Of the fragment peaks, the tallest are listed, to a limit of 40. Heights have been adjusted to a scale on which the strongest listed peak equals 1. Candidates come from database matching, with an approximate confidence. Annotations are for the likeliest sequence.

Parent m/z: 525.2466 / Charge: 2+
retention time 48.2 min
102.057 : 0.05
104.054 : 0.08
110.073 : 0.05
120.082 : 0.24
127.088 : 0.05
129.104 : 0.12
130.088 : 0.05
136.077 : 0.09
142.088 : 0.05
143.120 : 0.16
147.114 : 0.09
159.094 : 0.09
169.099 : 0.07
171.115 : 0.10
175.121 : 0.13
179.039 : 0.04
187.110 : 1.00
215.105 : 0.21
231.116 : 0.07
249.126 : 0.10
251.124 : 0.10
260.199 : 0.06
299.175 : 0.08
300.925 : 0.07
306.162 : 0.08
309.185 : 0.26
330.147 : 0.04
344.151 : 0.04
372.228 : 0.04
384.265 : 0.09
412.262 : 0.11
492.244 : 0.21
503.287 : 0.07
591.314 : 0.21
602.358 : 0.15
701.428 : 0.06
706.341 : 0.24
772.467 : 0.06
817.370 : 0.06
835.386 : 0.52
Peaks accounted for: y1 +R 175.121, y2 +M 306.162, y3 +W 492.244, y4 +V 591.314, y5 +D 706.341, y6 +E 835.386, b2 +DV 215.105, b3 +E 344.151, y6-H2O 817.370, a2 187.110, imm. E 102.057, imm. M 104.054, imm. W 159.094
Leading candidate: DVEDVWMR
Estimated confidence: 0.99
Close rivals: n/a
Mods: none
Precursor mass error: +13.2 ppm
Share of listed intensity explained: 54%
Cleavages seen: 6 of 7
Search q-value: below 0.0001
Measured neutral mass: 1048.479 Da

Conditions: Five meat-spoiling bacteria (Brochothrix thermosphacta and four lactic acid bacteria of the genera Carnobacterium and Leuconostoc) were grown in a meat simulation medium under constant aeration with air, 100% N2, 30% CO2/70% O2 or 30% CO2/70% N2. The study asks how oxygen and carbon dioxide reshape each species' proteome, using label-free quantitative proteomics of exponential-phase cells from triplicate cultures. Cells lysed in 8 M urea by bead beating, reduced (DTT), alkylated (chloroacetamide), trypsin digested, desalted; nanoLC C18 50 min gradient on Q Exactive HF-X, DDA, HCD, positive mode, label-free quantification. Recorded for this sample: material: bacterial cells; medium: meat simulation medium; time: exponential growth phase. Proteolysis was carried out with trypsin. Setup: Q Exactive HF-X, HCD.